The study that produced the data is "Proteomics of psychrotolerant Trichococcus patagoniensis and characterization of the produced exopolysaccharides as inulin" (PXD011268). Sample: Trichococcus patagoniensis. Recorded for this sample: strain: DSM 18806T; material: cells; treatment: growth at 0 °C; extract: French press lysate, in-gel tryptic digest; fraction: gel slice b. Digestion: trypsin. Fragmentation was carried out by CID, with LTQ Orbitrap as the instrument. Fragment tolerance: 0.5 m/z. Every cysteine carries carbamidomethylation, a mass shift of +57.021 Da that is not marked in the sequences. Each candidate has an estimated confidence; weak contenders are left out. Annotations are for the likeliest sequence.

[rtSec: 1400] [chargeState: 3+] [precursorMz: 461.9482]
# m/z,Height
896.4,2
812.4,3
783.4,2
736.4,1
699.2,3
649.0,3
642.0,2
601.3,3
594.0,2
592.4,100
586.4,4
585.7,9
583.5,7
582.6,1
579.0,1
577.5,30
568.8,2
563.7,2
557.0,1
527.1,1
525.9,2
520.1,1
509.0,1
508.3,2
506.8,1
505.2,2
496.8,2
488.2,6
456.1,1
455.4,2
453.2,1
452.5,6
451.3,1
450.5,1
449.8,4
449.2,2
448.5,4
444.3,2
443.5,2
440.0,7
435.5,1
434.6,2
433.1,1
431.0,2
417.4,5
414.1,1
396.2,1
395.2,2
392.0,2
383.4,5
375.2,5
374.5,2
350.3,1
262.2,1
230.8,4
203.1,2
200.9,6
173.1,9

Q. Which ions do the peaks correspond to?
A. y_6 (699.2); y_7 +L (812.4); y_10^2+ +NTV (563.7); y_11^2+ +G (592.4); y_12^2+ +L (649.0); b_2 +SL (200.9); y_3^2+ or a_2 (173.1)

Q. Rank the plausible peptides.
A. SLGNTVLPEKVVK (prob. 0.99)

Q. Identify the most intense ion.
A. Identity of m/z 592.4: y_11^2+ - the last 11 residues (GNTVLPEKVVK), charge 2+.

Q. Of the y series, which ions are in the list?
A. y6, y7, y10, y11 and y12.